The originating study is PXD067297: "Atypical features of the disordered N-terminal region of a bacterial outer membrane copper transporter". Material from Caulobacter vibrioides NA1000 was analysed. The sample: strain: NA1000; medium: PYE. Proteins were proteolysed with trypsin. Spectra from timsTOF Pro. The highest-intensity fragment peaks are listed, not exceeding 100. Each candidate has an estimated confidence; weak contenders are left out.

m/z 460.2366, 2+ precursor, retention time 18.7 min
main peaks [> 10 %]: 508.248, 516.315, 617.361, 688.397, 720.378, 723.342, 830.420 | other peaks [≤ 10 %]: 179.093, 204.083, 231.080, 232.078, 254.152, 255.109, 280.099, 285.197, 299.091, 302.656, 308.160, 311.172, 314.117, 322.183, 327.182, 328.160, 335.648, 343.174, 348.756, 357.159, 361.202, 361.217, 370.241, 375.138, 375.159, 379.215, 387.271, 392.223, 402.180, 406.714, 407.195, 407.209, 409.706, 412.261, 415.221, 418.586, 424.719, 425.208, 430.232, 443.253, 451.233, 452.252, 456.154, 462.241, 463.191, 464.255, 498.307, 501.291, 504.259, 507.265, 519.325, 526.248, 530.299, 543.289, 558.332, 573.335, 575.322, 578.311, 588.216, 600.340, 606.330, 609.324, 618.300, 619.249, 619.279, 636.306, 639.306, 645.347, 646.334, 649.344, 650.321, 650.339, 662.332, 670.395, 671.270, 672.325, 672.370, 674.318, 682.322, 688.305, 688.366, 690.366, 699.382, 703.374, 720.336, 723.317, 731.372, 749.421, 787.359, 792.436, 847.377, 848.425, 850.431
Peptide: AC[+57.0215]ATELVR - almost certain, 98%
Modified residues: carbamidomethylation on C2
Molecular formula: C37H66N12O13S
Calculated mass: 918.4593 Da
Error: -0.7 ppm
Intensity explained: 46%
Source protein: DNA repair protein RadA (radA, A0A0H3C7A4)
Organism: Caulobacter vibrioides
Residues whose order the peaks leave open: L6-R8
Identified fragments: y3 = 387.271; y4 = 516.315; y5 = 617.361; y6 = 688.397; y7 = 848.425; y7 2+ = 424.719; b2 = 232.078; y3-NH3 = 370.241; y4-H2O = 498.307; y5-NH3 = 600.340; y6-H2O = 670.395; y7-H2O = 830.420; a2 = 204.083; prec-H2O 2+ = 451.233; ATEL internal = 415.221; TELV internal = 443.253